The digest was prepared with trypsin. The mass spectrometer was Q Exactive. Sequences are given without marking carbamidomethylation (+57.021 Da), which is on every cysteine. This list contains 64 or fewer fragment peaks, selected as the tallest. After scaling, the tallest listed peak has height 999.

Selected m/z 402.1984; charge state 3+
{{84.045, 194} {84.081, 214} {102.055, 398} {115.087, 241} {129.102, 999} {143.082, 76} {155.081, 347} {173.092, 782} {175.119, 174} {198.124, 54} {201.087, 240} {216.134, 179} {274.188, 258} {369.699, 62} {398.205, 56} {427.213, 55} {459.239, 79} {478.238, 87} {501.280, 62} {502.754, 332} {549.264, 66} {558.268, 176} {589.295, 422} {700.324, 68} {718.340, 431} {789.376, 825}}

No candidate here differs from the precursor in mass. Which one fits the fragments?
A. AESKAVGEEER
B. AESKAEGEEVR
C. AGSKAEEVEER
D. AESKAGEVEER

Candidate B. Looking at matched b and y ions, we get 6 for A, 8 for B, 1 for C and 6 for D.

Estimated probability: 99%
Peak assignments:
84.045,imm. E-H2O
84.081,imm. K-NH3
102.055,imm. E
173.092,a2
175.119,y1
198.124,SK-H2O internal
201.087,b2
216.134,SK internal
274.188,y2
398.205,b4-H2O
459.239,y8++
502.754,y9++
558.268,y10-H2O++
589.295,y5
700.324,y6-H2O
718.340,y6
789.376,y7